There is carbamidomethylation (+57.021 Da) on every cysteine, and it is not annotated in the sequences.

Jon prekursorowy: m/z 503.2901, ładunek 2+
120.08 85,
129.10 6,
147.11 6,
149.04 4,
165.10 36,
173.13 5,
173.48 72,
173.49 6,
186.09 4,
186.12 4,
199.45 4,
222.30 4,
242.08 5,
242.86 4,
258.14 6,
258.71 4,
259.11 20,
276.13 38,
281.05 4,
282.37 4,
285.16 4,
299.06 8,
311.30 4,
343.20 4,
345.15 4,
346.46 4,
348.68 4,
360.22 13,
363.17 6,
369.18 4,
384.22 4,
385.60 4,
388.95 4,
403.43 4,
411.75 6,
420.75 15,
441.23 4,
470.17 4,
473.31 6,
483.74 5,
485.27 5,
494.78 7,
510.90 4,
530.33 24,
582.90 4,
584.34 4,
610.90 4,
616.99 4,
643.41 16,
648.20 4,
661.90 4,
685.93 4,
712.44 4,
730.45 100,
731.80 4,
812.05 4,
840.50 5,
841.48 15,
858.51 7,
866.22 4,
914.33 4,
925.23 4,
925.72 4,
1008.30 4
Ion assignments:
imm F 120.08
y1-H2O 129.10
y1 147.11
internal-SLG 258.14
b2-NH3 259.11
b2 276.13
internal-GLN 285.16
y3-NH3 343.20
b3-H2O 345.15
y3 360.22
b3 363.17
internal-GLNV 384.22
y8-H2O++ 420.75
y4 473.31
prec-NH3++ 494.78
y5 530.33
y6 643.41
y7-H2O 712.44
y7 730.45
y8-H2O 840.50
y8-NH3 841.48
y8 858.51
Sequence: FQSLGLNVK
Conf.: 0.99
Modified residues: none
Error: +0.2 ppm
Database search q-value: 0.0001
Observed mass: 1004.566 Da

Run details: Sample source (organism): Chlamydomonas reinhardtii. The digest was prepared with trypsin. Instrument and fragmentation method: Orbitrap Fusion, HCD.